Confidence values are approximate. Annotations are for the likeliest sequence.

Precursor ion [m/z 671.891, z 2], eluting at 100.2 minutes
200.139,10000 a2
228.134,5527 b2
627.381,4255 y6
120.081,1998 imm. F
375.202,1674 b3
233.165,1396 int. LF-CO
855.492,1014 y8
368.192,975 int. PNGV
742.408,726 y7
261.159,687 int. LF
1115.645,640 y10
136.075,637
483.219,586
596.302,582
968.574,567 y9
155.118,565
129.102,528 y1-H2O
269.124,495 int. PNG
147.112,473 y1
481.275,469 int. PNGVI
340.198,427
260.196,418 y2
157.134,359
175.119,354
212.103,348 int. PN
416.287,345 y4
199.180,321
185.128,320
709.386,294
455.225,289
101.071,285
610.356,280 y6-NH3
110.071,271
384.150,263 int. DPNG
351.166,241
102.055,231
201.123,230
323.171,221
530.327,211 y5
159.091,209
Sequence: [Carbamidomethyl]-GLFIIDPNGVIK [70%]
Observed mass: 1341.767 Da

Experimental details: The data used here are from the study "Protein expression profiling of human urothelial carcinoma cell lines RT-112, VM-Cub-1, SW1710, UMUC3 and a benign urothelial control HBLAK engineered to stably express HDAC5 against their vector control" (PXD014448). Species of origin: Homo sapiens. Cleaved with trypsin. Fragmentation was carried out by HCD, with Q Exactive as the instrument.